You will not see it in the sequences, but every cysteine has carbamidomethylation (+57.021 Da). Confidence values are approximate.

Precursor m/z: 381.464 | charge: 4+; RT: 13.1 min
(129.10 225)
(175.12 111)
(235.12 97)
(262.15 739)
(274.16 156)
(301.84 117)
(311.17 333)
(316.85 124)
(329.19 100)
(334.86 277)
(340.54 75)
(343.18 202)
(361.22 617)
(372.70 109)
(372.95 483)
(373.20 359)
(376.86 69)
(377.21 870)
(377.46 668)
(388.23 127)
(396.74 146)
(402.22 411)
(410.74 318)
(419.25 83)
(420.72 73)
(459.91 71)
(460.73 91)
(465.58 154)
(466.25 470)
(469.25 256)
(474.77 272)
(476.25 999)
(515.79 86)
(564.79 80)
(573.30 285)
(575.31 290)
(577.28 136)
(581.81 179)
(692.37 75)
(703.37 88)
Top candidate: KLKSEPHQVDVSR
Match confidence: almost certain
Order not shown by the fragments: L2-K3, S4-E5
Fragment matches:
(129.10 225) "?"
(175.12 111) "y1"
(235.12 97) "int(PH)"
(262.15 739) "y2"
(274.16 156) "b7+++"
(301.84 117) "?"
(311.17 333) "?"
(316.85 124) "b8+++"
(329.19 100) "?"
(334.86 277) "?"
(340.54 75) "?"
(343.18 202) "y6-H2O++"
(361.22 617) "y3"
(372.70 109) "?"
(372.95 483) "?"
(373.20 359) "?"
(376.86 69) "?"
(377.21 870) "precursor-NH3++++"
(377.46 668) "precursor-NH3++++ iso1"
(388.23 127) "?"
(396.74 146) "?"
(402.22 411) "b7-NH3++"
(410.74 318) "b7++"
(419.25 83) "?"
(420.72 73) "y7++"
(459.91 71) "?"
(460.73 91) "y8-NH3++"
(465.58 154) "y12+++"
(466.25 470) "b8-NH3++"
(469.25 256) "y8++"
(474.77 272) "b8++"
(476.25 999) "y4"
(515.79 86) "b9-NH3++"
(564.79 80) "?"
(573.30 285) "b10-NH3++"
(575.31 290) "y5"
(577.28 136) "y10++"
(581.81 179) "b10++"
(692.37 75) "?"
(703.37 88) "y6"

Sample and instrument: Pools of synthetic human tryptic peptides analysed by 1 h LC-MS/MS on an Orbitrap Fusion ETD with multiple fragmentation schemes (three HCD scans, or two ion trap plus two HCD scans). Sample conditions: run type: standard. MS2 fragmentation method: HCD. Material: synthetic peptides.